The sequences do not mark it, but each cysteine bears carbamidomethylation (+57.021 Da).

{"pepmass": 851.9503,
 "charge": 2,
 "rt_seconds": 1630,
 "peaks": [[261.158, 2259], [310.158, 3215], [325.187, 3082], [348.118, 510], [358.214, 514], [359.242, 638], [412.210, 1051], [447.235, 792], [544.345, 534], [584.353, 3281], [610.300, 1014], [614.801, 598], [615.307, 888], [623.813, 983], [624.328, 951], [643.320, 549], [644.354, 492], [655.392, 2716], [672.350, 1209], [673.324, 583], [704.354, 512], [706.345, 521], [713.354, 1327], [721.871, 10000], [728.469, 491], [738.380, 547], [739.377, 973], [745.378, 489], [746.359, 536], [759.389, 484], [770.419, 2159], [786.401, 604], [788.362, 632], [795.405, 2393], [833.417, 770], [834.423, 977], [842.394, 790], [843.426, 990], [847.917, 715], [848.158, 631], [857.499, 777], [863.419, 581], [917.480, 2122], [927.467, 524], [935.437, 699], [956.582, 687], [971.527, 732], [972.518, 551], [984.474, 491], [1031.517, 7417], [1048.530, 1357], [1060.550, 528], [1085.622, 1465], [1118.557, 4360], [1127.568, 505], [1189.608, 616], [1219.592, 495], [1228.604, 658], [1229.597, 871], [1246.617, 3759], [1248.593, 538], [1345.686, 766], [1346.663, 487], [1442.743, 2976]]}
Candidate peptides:
#1 LFPVQSNFDAPGAALR, 50%
#2 IFPVQSNFDAPGAALR, 50%
Leucine and isoleucine cannot be told apart here.
Observed mass: 1701.886 Da
Interpreted peaks for the first candidate: 359.24 y3; 584.35 y6; 655.39 y7; 770.42 y8; 917.48 y9; 1031.52 y10; 1118.56 y11; 1246.62 y12; 623.81 y12 2+; 1345.69 y13; 1442.74 y14; 721.87 y14 2+; 795.41 y15 2+; 261.16 b2; 358.21 b3; 786.40 b7; 1048.53 b9; 1228.60 y12-H2O; 1229.60 y12-NH3; 614.80 y12-H2O 2+; 615.31 y12-NH3 2+; 713.35 y14-NH3 2+; 843.43 prec-NH3 2+; 325.19 internal PVQ
Probable co-eluting peptide: TSSENVEVEALGINLK (2+, m/z 851.95): 544.35 y5; 728.47 y7; 956.58 y9; 1085.62 y10

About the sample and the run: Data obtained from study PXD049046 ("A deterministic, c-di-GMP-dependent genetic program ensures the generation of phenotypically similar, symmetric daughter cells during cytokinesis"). The sample was sourced from Myxococcus xanthus. Recorded for this sample: material: cells; treatment: biotin 100 µM and cephalexin 35 µg/ml; time: 4 h; medium: 1% CTT liquid medium; extract: streptavidin enrichment of biotinylated proteins, on-bead tryptic digest. The digesting enzyme was trypsin. For these measurements the instrument was Orbitrap Exploris 480 and fragmentation was done by HCD.